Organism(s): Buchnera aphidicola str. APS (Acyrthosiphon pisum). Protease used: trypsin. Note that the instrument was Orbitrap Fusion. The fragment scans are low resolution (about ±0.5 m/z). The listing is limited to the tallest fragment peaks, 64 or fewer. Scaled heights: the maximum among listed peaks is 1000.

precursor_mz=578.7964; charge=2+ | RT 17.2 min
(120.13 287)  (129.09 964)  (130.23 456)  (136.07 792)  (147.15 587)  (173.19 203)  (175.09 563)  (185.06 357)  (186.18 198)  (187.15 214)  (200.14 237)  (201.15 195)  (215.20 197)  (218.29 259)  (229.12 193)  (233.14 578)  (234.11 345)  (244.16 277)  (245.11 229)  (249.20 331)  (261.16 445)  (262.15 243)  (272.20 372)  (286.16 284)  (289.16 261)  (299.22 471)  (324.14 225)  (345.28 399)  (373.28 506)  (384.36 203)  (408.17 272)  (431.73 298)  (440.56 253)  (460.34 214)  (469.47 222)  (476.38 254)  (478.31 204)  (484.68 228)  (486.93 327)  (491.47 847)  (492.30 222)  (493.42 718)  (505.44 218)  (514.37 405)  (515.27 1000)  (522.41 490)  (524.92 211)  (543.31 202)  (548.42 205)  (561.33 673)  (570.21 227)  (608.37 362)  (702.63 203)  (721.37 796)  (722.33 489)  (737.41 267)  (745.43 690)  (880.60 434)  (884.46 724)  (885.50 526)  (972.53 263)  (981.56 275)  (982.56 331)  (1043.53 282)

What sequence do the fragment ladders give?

Given a precursor m/z of 578.7964 and a charge of 2+, the neutral mass equals 1155.578 Da.

Take water plus a proton (19.018) as the start and read the y series from the C-terminus:
y1 175.09: +156.07 = R
y(n) 493.42: +318.33 = a gap of unknown composition
y(n) 608.37: +114.95 = D
y(n) 745.43: +137.06 = H
y(n) 972.53: +227.10 = a gap that fits A + R, or K/Q + V, or L/I + N (order open)
y(n) 1043.53: +71.00 = A
Spacing between the final y ion and MH+: 113.06 = L/I

b-ion series, N-terminus onward, starting at 1.007 (a proton):
b2 185.06: +184.05 = a gap that fits A + L/I, or P + S (order open)
b3 299.22: +114.16 = N
b(n) 721.37: +422.15 = a gap of unknown composition
b(n) 982.56: +261.19 = a gap that fits C(+57.02) + T, or F + N, or M(+15.99) + N (order open)
Taking water and the last b ion from MH+ leaves 156.01 = R

Across the two ladders, b 299.22 to the complement of y 745.43: 112.94 = L/I
Across the two ladders, b 721.37 to the complement of y 493.42: 57.20 = G

Partial sequence: LANLHDG<261.19>R. Leu and Ile weigh the same, so both are written L.

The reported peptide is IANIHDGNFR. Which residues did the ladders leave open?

NF accounts for the 261.19 gap (calc. 261.111).
Whole peptide: calculated 1155.579 Da, measured 1155.578.

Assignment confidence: 99%
What each peak is: [(721.37, "b7"), (493.42, "y4"), (745.43, "y6"), (175.09, "y1"), (373.28, "y6++"), (522.41, "y9++"), (722.33, "b7 isotope"), (299.22, "b3"), (608.37, "y5"), (185.06, "b2"), (982.56, "b9"), (486.93, "y8++"), (120.13, "imm F"), (1043.53, "y9"), (972.53, "y8"), (384.36, "a4")]